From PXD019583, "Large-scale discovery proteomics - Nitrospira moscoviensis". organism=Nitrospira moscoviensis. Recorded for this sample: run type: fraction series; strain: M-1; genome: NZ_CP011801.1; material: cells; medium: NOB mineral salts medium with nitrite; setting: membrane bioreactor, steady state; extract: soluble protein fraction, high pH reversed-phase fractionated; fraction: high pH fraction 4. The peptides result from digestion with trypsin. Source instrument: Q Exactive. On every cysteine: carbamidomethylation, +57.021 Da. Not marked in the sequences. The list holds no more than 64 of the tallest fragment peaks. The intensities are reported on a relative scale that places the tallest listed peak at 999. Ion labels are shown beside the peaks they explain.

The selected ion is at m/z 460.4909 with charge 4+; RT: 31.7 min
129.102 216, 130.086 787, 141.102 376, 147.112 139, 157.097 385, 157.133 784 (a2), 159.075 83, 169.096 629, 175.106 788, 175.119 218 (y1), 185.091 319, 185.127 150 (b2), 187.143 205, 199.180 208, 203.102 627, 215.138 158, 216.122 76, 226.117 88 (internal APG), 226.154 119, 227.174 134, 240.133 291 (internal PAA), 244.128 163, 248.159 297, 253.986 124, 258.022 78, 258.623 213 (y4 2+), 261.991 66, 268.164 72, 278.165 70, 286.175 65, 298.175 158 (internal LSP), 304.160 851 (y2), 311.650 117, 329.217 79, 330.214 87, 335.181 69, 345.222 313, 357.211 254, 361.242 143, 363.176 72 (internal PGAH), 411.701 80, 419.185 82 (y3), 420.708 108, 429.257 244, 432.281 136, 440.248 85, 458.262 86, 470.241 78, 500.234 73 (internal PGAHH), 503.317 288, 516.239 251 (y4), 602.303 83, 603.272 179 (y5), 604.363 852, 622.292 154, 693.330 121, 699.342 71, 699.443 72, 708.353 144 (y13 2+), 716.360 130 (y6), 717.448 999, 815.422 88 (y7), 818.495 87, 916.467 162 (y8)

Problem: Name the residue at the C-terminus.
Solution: The residue is arginine (R).

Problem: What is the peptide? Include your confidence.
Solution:
1. AIPAAPGAHHTVLSPDER	secure